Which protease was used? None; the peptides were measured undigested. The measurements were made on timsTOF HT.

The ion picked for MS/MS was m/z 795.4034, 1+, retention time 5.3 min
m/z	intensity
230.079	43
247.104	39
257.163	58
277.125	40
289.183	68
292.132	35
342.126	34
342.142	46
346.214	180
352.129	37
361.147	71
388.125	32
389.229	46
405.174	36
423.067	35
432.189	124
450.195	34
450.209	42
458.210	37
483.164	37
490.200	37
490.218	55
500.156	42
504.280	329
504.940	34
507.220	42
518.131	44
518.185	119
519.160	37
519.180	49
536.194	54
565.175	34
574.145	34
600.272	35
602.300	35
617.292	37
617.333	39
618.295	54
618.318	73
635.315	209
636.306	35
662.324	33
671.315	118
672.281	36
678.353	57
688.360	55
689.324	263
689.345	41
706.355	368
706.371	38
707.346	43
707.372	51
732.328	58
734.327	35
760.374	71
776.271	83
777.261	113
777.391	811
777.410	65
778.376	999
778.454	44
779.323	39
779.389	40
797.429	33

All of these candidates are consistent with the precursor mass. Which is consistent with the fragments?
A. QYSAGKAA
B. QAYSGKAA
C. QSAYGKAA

Choice A (QYSAGKAA). Matches among the b and y ions: 8 for A, 6 for B and 6 for C.

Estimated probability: 99%
Annotation: 778.376 is parent-17 | 777.391 is parent-18 | 706.355 is b7 | 504.280 is y6 | 689.324 is b7-17 | 635.315 is b6 | 346.214 is y4 | 432.189 is b4-18 | 289.183 is y3 | 257.163 is int. AGK | 618.295 is b6-17 | 507.220 is b5 | 490.200 is b5-17 | 292.132 is b2 | 450.195 is b4